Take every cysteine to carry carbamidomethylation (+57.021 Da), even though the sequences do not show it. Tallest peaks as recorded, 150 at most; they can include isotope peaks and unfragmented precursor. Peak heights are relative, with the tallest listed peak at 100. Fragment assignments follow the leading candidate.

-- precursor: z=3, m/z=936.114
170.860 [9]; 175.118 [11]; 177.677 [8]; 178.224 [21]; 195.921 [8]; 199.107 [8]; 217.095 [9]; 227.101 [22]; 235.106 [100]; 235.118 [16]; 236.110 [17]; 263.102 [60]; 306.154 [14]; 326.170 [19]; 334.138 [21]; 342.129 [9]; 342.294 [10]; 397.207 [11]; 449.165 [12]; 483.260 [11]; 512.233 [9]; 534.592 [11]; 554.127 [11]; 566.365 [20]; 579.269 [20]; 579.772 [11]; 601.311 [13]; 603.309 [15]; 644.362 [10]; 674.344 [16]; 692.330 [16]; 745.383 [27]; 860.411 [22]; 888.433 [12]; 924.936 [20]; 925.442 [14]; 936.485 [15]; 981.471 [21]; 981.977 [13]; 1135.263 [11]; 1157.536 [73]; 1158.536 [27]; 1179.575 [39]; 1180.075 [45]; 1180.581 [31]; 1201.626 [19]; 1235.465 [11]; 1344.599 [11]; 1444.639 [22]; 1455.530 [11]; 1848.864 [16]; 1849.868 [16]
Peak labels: 175.118 [y(1) +R], 603.309 [y(5)], 674.344 [y(6) +A], 745.383 [y(7) +A], 860.411 [y(8) +D], 1157.536 [y(11) +PAE], 579.269 [y(11)(2+)], 1444.639 [y(14) +TAD], 1848.864 [y(18)], 924.936 [y(18)(2+)], 981.471 [y(19)(2+) +L], 1179.575 [y(23)(2+)], 263.102 [b(2) +DF], 334.138 [b(3) +A], 449.165 [b(4) +D], 235.106 [a(2)], 199.107 [int(PE-28)], 227.101 [int(PE)], 235.118 [int(PH)], 306.154 [int(PHA)], 326.170 [int(PEV)], 342.129 [int(DPE)], 397.207 [int(PEVA)], 236.110 [a(2) 13C], 579.772 [y(11)(2+) 13C], 925.442 [y(18)(2+) 13C], 981.977 [y(19)(2+) 13C], 1158.536 [y(11) 13C], 1180.075 [y(23)(2+) 13C], 1180.581 [y(23)(2+) 13C2], 1849.868 [y(18) 13C]
Sequences that fit:
#1 DFADPEVALPHAVTADPAEDAAALEDR (0.90)
Modified residues: none
Explained intensity: 75%
Backbone bonds with an ion: 12 of 26
Protein: Alpha/beta hydrolase family protein (MSMEI_1530, I7FGM4)
Protein positions: 250-276
Species: Mycolicibacterium smegmatis

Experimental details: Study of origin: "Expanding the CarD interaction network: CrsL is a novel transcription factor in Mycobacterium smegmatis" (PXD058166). The sample was prepared from Mycolicibacterium smegmatis. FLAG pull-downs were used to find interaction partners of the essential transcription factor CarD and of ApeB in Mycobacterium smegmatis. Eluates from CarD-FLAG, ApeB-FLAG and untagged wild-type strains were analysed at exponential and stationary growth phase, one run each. Experimental condition: material: cells; genotype: ApeB-FLAG; treatment: anhydrotetracycline induction; dose: 10 ng/mL anhydrotetracycline; time: stationary phase (24 h); medium: Middlebrook 7H9 with 0.2% glycerol and 0.05% Tween 80; extract: anti-FLAG immunoprecipitation eluate. Protease for the digest: trypsin. The instrument was Orbitrap Fusion Lumos, and the fragmentation method was HCD.